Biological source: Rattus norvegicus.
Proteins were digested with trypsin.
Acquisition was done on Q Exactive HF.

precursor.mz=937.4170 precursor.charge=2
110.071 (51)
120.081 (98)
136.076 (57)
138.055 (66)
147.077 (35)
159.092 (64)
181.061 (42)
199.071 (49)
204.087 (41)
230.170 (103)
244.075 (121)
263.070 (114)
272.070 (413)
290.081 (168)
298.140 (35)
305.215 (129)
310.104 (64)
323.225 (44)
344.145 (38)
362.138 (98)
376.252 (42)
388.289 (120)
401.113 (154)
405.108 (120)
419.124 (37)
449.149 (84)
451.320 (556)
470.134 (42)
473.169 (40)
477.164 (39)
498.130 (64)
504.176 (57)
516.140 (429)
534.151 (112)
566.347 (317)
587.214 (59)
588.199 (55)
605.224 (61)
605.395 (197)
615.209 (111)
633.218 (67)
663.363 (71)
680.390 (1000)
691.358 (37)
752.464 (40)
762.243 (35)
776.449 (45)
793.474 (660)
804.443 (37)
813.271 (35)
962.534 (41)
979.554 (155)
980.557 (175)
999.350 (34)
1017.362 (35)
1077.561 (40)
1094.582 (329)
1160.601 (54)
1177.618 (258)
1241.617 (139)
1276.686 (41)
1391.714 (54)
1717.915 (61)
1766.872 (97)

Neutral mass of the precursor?
1872.819 Da. Working: subtract the proton mass 1.00728 from the m/z, then multiply by 2.

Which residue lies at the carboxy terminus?
K, that is, lysine.

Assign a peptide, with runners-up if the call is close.
EC[Carbamidomethyl]EDVM[Oxidation]DWINDK[TMTpro]
Reliability: near certain, 99%
Next best: none close

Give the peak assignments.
[(159.092, "Imm-W"), (263.070, "M[Oxidation]D internal"), (272.070, "b2-H2O"), (290.081, "b2"), (305.215, "cleaved tag"), (344.145, "EDV internal"), (362.138, "DVM[Oxidation] internal"), (401.113, "b3-H2O"), (405.108, "C[Carbamidomethyl]ED internal"), (419.124, "b3"), (449.149, "M[Oxidation]DW internal"), (451.320, "y1"), (477.164, "DVM[Oxidation]D internal"), (504.176, "C[Carbamidomethyl]EDV internal"), (516.140, "b4-H2O"), (534.151, "b4"), (566.347, "y2"), (605.224, "a5"), (615.209, "b5-H2O"), (633.218, "b5"), (663.363, "y3-NH3"), (680.390, "y3"), (762.243, "b6-H2O"), (776.449, "y4-NH3"), (793.474, "y4"), (962.534, "y5-NH3"), (979.554, "y5"), (980.557, "y5+i"), (1017.362, "b8-CH4SO"), (1077.561, "y6-NH3"), (1094.582, "y6"), (1177.618, "y7-CH4SO"), (1241.617, "y7"), (1276.686, "y8-CH4SO"), (1391.714, "y9-CH4SO")]